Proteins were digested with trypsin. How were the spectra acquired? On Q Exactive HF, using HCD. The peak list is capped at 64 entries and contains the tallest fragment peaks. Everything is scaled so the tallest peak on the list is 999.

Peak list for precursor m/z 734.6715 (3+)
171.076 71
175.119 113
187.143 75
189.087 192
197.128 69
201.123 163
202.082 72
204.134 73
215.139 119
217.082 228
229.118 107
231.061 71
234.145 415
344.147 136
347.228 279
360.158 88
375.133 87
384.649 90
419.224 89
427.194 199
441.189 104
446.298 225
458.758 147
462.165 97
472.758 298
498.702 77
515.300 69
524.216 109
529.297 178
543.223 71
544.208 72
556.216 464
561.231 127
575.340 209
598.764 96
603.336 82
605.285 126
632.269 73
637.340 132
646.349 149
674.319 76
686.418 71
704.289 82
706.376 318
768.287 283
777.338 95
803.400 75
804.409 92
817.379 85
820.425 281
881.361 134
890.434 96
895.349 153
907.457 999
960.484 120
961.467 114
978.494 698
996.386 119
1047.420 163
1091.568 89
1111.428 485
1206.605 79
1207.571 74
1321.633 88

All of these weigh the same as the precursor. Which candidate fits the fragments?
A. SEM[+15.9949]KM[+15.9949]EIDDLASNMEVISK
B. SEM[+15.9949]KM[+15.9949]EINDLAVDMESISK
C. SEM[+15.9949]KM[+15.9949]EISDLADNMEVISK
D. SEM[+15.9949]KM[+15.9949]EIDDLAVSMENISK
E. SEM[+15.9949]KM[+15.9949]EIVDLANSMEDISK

A, peptide SEM[+15.9949]KM[+15.9949]EIDDLASNMEVISK. Count the b and y ions that match: 20 for A, 9 for B, 13 for C, 16 for D and 8 for E.

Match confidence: 0.99
What each peak is: 189.09: a2, 201.12: int(IS), 202.08: int(SN), 215.14: y4-NH3 2+, 217.08: b2, 229.12: int(ID), 231.06: int(DD), 234.15: y2, 344.15: int(IDD), 347.23: y3, 360.16: int(MEV), 375.13: int(NME), 384.65: b6 2+, 441.19: b7 2+, 446.30: y4, 462.17: int(SNME), 498.70: b8 2+, 556.22: b9 2+, 575.34: y5, 704.29: b6-CH4SO, 706.38: y6, 768.29: b6, 803.40: y7-NH3, 817.38: b7-CH4SO, 820.43: y7, 881.36: b7, 890.43: y8-NH3, 907.46: y8, 960.48: y9-H2O, 961.47: y9-NH3, 978.49: y9, 996.39: b8, 1091.57: y10, 1111.43: b9, 1206.61: y11, 1321.63: y12